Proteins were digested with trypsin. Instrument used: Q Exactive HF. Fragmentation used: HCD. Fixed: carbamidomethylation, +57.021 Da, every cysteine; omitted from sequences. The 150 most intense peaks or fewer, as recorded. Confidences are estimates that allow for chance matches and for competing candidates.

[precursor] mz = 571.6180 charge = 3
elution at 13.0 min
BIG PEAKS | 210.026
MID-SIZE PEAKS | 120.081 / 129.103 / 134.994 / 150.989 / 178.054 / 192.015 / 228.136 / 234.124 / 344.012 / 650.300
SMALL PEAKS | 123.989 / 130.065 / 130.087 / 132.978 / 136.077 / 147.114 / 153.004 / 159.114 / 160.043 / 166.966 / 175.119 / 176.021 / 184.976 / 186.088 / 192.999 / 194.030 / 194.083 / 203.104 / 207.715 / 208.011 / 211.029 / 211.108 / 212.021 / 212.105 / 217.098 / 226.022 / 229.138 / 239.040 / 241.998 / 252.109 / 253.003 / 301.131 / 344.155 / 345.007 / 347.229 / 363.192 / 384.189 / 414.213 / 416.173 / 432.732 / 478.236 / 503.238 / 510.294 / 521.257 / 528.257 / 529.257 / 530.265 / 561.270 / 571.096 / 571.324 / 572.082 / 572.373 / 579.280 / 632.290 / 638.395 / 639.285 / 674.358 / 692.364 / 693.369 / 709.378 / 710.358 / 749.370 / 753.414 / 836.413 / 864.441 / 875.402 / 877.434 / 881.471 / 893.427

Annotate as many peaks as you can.
  147.114 y1+ +K
  363.192 y3+ +SE
  521.257 y5+ +GT
  650.300 y6+ +E
  749.370 y7+ +V
  836.413 y8+ +S
  893.427 y9+ +G
  478.236 b4+
  579.280 b5+ +T
  692.364 b6+ +L
  877.434 b8+ +QG
  129.103 y1-H2O+
  130.087 y1-NH3+
  503.238 y5-H2O+
  632.290 y6-H2O+
  875.402 y9-H2O+
  561.270 b5-H2O+
  674.358 b6-H2O+
  710.358 b14-H2O++
  136.077 immonium Y
  693.369 b6+ isotope

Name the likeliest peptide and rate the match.
KGEYTLQGSVEGTSEK, high, 99%

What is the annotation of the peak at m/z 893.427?
That's y9+ at m/z 893.427, in other words the last 9 residues (GSVEGTSEK), charge 1+.

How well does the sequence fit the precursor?
The expected m/z is 571.6161, making the error +3.3 ppm.